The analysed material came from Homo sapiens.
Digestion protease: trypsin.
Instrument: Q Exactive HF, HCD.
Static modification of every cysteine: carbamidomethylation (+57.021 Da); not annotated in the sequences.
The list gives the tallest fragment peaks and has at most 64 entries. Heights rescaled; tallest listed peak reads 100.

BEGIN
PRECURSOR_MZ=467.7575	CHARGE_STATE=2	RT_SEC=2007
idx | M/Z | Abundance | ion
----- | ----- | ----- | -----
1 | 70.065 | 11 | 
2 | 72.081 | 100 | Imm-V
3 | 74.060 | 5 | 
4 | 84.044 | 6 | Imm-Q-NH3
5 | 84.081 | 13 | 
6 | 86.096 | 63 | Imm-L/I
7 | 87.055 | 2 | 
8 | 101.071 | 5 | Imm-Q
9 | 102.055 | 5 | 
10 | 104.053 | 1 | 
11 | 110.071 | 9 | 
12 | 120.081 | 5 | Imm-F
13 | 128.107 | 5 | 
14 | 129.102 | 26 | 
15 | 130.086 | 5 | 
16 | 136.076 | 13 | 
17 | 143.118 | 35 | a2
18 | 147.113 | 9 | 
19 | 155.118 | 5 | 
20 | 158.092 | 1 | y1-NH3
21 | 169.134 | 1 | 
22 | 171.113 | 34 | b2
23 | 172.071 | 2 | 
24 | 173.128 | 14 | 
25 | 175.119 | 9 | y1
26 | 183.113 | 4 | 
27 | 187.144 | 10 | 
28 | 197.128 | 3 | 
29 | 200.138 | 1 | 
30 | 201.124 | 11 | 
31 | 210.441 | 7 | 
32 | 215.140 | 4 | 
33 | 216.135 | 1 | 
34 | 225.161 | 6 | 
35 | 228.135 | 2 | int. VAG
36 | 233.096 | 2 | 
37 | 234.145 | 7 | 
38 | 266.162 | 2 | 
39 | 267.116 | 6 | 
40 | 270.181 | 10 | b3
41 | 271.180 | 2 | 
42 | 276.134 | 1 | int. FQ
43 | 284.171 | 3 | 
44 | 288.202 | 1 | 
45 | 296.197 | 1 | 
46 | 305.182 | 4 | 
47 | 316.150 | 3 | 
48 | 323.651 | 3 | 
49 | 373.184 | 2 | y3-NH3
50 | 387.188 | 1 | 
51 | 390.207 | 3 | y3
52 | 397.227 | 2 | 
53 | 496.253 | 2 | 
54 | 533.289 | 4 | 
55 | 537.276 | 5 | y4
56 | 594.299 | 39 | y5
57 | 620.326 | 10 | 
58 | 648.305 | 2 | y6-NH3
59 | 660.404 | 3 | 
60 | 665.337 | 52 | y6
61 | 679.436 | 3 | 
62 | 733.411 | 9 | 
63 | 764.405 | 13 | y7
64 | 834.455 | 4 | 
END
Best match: GLVAGFQSR [near certain]
Modified residues: none
Error: -3.0 ppm
Matched intensity: 61%
Bond coverage: 6 of 8
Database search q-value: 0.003
Observed mass: 933.500 Da
Residues the ladder does not order: G1-L2, Q7-S8